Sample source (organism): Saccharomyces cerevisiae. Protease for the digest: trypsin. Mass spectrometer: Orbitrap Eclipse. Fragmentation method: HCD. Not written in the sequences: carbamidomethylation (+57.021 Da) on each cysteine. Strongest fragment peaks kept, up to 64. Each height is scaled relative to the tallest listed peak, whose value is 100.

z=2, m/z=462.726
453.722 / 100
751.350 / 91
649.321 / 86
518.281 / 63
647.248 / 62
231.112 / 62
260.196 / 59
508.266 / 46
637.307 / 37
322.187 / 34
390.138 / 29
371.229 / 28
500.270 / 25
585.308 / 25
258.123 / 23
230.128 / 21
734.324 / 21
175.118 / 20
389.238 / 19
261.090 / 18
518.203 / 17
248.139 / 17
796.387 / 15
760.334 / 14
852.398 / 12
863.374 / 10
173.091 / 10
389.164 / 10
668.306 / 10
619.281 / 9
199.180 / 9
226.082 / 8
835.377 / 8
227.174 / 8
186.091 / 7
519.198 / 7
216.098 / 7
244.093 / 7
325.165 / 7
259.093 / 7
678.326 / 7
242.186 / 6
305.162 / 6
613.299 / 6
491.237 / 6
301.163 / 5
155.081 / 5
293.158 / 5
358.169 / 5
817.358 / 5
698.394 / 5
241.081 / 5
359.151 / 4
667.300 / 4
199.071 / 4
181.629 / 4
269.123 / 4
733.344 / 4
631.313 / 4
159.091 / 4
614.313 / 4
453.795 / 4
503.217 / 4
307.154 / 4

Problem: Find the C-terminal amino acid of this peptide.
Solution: Lysine, symbol K.

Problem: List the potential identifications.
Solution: QFMEELK [very strong, 99%]

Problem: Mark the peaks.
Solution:
mz,ion
241.081,internal EE-H2O
242.186,y2-H2O
248.139,a2
258.123,b2-H2O
259.093,internal EE
260.196,y2
261.090,internal ME
325.165,y5++
371.229,y3-H2O
389.164,b3-H2O
389.238,y3
453.722,precursor-H2O++
500.270,y4-H2O
503.217,internal MEEL
518.203,b4-H2O
518.281,y4
631.313,y5-H2O
647.248,b5-H2O
649.321,y5
760.334,b6-H2O
796.387,y6

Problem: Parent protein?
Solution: Cell division control protein 3 (CDC3, P32457), residues 387 to 393.

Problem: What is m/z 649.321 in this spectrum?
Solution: The ion at m/z 649.321 is y5, corresponding to the last 5 residues (MEELK), charge 1+.

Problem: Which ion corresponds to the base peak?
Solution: The annotation at m/z 453.722 is precursor-H2O++, which stands for the whole peptide after loss of water.

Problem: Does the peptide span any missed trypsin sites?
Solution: No missed cleavages.